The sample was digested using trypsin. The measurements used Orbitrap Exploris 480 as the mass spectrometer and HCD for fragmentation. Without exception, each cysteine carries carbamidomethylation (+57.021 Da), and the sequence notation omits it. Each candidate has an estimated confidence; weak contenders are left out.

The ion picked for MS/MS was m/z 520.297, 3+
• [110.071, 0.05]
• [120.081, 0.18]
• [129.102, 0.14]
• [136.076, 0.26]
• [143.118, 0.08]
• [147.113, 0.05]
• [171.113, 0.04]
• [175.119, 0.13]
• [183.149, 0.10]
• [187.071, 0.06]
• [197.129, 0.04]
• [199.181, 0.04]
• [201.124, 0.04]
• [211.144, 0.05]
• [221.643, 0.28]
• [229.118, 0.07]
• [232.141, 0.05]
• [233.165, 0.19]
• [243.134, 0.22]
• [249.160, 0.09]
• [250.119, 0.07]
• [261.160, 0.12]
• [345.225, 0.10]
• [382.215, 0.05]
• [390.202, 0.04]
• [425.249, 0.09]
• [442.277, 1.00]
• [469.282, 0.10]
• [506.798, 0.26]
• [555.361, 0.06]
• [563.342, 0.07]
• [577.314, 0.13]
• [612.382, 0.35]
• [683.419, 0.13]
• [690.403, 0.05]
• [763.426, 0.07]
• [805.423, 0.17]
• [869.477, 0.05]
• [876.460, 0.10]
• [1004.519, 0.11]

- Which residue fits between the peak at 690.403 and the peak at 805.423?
  Gap 115.020: aspartate (D), residue mass 115.027.

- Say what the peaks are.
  [(175.119, "y(1)"), (232.141, "y(2)"), (345.225, "y(3)"), (442.277, "y(4)"), (221.643, "y(4)^2+"), (555.361, "y(5)"), (612.382, "y(6)"), (683.419, "y(7)"), (869.477, "y(9)"), (577.314, "b(4)"), (690.403, "b(5)"), (805.423, "b(6)"), (876.460, "b(7)"), (1004.519, "b(9)"), (425.249, "y(4)-NH3"), (143.118, "int GL-CO"), (171.113, "int GL"), (183.149, "int LP-CO"), (187.071, "int DA"), (201.124, "int ID-CO"), (211.144, "int LP"), (229.118, "int ID"), (136.076, "immonium Y")]

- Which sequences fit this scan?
  KWYVIDAAGLPLGR
Reliability: high, 99%
Competing matches: nothing close

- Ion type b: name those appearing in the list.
  b4, b5, b6, b7 and b9.

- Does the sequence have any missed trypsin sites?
  1 altogether: after K1.

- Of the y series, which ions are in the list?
  y1, y2, y3, y4, y5, y6, y7 and y9.